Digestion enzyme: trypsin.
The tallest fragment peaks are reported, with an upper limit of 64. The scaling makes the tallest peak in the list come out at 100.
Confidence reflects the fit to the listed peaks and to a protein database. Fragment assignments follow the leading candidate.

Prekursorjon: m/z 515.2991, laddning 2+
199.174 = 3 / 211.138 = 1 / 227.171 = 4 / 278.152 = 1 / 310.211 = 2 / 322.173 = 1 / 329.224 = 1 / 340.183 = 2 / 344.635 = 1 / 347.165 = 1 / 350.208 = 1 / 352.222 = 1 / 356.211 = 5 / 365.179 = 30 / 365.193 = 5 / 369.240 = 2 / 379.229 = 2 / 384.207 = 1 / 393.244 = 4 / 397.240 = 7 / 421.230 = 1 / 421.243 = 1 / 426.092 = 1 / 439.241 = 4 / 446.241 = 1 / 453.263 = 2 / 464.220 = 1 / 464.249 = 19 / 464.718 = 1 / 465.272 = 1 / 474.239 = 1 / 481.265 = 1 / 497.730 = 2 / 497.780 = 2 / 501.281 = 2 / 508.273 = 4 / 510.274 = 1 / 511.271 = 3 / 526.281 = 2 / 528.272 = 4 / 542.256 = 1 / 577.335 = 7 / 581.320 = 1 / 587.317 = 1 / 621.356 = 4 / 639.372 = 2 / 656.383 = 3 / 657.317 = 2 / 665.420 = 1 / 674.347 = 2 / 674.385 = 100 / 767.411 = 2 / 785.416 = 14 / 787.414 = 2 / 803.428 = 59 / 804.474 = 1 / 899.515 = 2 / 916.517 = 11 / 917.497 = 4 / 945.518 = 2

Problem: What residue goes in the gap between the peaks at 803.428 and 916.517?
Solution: Spacing 113.089 -> leucine or isoleucine (L/I), residue mass 113.084.

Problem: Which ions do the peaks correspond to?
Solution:
ion	m/z
y2 +MK	278.152
y3 +S	365.179
y4 +V	464.249
y5 +I	577.335
y6 +P	674.385
y7 +E	803.428
y8 +L	916.517
b2 +LL	227.171
b3 +E	356.211
b4 +P	453.263
b6 +IV	665.420
y4-H2O	446.241
y6-H2O	656.383
y7-H2O	785.416
internal PIV	310.211
internal LEP-H2O	322.173
internal LEP	340.183
internal PIVS	397.240

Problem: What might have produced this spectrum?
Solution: LLEPIVSMK
Probability correct: 99%
Close rivals: none